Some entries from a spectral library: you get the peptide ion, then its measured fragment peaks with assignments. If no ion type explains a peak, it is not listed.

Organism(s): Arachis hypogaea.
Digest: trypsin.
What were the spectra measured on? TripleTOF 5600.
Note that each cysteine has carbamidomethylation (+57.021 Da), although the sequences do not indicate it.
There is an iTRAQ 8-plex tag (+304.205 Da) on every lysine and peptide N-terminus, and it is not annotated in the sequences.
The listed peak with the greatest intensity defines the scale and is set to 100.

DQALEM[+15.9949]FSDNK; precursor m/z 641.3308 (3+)
peak 305.209 / 67 (whole tag)
peak 420.237 / 93 (b1)
peak 451.312 / 100 (y1)
peak 548.288 / 26 (b2)
peak 565.359 / 19 (y2)
peak 619.332 / 56 (b3)
peak 732.416 / 33 (b4)
peak 861.455 / 28 (b5)
peak 1008.498 / 23 (b6)
Match probability: 0.99

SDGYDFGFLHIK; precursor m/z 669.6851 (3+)
peak 110.070 / 98 (H immonium)
peak 136.076 / 41 (Y immonium)
peak 392.238 / 15 (b1)
peak 451.315 / 100 (y1)
peak 507.274 / 24 (b2)
peak 564.291 / 18 (b3)
peak 564.396 / 39 (y2)
peak 701.459 / 24 (y3)
peak 727.346 / 23 (b4)
peak 814.557 / 22 (y4)
peak 842.363 / 53 (b5)
peak 1046.461 / 51 (b7)
peak 1193.539 / 51 (b8)
Match probability: 0.99

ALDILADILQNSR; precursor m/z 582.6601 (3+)
peak 157.135 / 2 (internal LA-CO)
peak 158.093 / 4 (y1-NH3)
peak 175.120 / 7 (y1)
peak 185.129 / 2 (internal LA)
peak 202.083 / 2 (internal NS)
peak 229.120 / 5 (internal LD)
peak 242.151 / 5 (internal LQ)
peak 243.108 / 2 (internal QN)
peak 245.126 / 3 (y2-NH3)
peak 262.151 / 4 (y2)
peak 300.157 / 10 (internal LAD)
peak 305.213 / 5 (whole tag)
peak 348.253 / 3 (a1)
peak 359.171 / 6 (y3-NH3)
peak 376.247 / 27 (b1)
peak 413.236 / 2 (internal DILA)
peak 461.345 / 2 (a2)
peak 486.245 / 2 (y4-H2O)
peak 487.233 / 5 (y4-NH3)
peak 489.333 / 13 (b2)
peak 504.254 / 20 (y4)
peak 600.308 / 2 (y5-NH3)
peak 604.358 / 100 (b3)
peak 617.336 / 29 (y5)
peak 689.448 / 5 (a4)
peak 717.443 / 35 (b4)
peak 730.420 / 19 (y6)
peak 828.429 / 2 (y7-NH3)
peak 830.521 / 3 (b5)
peak 845.449 / 22 (y7)
peak 901.550 / 2 (b6)
peak 916.484 / 24 (y8)
peak 1016.599 / 11 (b7)
peak 1029.579 / 3 (y9)
Match probability: 0.99